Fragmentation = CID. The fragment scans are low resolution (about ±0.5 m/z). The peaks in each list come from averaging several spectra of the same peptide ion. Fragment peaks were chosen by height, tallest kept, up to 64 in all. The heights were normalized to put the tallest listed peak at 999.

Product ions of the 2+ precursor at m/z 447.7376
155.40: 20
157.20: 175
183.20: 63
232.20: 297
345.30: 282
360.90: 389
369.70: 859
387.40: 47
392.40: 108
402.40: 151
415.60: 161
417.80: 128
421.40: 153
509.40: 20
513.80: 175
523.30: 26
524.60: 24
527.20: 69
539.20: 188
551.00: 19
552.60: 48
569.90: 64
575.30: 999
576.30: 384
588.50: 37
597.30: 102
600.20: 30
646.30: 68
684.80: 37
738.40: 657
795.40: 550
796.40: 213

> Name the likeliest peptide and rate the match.
VGYETLGR
Match probability: 0.99
Alternatives: none close

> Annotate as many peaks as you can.
575.30: y5 | 369.70: y6 2+ | 738.40: y6 | 795.40: y7 | 360.90: y6-H2O 2+ | 576.30: y5 iso1 | 232.20: y2 | 345.30: y3 | 796.40: y7 iso1 | 157.20: b2 | 646.30: b6-NH3

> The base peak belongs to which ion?
At m/z 575.30 the ion is y5, which denotes the last 5 residues (ETLGR), charge 1+.